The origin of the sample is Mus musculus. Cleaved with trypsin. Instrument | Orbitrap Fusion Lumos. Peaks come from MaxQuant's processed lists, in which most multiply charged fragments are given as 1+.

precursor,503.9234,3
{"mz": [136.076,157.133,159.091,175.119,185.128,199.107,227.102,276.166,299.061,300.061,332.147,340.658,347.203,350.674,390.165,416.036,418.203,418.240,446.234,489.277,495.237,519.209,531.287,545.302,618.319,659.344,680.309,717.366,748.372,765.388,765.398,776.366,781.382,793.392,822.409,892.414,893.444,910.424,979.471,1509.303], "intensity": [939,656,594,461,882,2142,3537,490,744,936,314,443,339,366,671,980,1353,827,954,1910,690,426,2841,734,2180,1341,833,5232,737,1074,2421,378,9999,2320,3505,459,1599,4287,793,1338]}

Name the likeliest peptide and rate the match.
{"GDKHGNALWLNER": "99%"}

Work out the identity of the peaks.
159.091 [W immonium], 175.119 [y1], 332.147 [b7-NH3++], 340.658 [b7++], 350.674 [y5-NH3++], 418.203 [y3], 531.287 [y4], 680.309 [b7], 717.366 [y5], 765.398 [a8], 776.366 [b8-NH3], 793.392 [b8], 979.471 [b9]